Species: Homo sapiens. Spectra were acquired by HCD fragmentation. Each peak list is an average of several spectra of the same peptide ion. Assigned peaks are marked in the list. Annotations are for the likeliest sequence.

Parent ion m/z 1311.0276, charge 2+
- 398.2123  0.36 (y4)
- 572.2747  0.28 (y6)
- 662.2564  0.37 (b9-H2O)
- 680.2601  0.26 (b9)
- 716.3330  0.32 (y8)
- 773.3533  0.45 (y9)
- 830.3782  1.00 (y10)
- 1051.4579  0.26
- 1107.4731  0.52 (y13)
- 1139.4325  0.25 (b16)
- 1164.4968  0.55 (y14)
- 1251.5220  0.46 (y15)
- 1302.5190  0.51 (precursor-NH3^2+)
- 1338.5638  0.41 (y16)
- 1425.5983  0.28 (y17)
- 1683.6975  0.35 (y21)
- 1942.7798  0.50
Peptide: SSGGGGGGYGGGSSGGGSSSGGGYGGGSSSGGHK, 90%
Theoretical neutral mass: 2620.0407 Da; Intensity explained: 89%; Protein: Keratin, type I cytoskeletal 10 (KRT10, P13645); Residues whose order the peaks leave open: S1-Y9, G10-S13, S14-G16, G22-Y24, G27-S28, G31-K34